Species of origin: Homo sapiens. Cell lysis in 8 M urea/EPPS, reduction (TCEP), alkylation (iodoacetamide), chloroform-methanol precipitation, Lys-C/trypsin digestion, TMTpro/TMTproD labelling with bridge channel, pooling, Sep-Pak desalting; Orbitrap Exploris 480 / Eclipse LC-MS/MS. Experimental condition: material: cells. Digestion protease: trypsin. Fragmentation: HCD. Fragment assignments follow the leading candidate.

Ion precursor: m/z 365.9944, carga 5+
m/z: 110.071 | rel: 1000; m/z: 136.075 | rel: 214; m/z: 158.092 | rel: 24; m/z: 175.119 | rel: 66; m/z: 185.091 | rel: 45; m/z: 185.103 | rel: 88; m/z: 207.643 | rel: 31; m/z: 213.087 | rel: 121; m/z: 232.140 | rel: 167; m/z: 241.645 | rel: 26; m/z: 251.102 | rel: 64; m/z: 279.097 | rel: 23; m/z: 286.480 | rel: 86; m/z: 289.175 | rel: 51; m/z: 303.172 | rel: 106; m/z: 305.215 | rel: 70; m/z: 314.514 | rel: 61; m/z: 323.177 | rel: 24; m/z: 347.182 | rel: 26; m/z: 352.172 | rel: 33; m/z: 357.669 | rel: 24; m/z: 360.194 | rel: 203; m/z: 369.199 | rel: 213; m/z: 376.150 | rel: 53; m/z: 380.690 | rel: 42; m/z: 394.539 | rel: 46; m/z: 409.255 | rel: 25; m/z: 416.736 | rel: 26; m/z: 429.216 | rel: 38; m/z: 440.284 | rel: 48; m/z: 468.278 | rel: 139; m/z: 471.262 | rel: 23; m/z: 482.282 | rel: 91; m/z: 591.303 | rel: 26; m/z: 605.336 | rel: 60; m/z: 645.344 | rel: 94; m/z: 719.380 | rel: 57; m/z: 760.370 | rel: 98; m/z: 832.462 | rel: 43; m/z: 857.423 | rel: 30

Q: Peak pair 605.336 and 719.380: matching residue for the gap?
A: The interval measures 114.044 and matches asparagine (N), residue mass 114.043.

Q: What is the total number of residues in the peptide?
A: Its length is 12 residues.

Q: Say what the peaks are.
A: immonium H = 110.07, immonium Y = 136.08, y1-NH3 = 158.09, y1 = 175.12, internal-PD-CO = 185.09, y3²⁺ = 185.10, internal-PD = 213.09, y2 = 232.14, y4²⁺ = 241.65, internal-DY-CO = 251.10, internal-DY = 279.10, y7³⁺ = 286.48, b2²⁺ = 303.17, whole tag = 305.22, y5²⁺ = 323.18, y3-NH3 = 352.17, b3²⁺ = 360.19, y3 = 369.20, internal-PDY = 376.15, y6²⁺ = 380.69, b7³⁺ = 394.54, b4²⁺ = 416.74, y7²⁺ = 429.22, a1 = 440.28, b1 = 468.28, y4 = 482.28, b7²⁺ = 591.30, b2 = 605.34, y5 = 645.34, b3 = 719.38, y6 = 760.37, b4 = 832.46, y7 = 857.42

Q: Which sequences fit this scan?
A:
* (+304.21)-YHNLHPDYIHGR (prob. 99%)

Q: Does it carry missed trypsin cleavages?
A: Zero.

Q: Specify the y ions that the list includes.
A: y1, y2, y3, y4, y5, y6 and y7.

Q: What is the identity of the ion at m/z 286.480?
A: At m/z 286.480: y7³⁺, corresponding to the last 7 residues (PDYIHGR), charge 3+.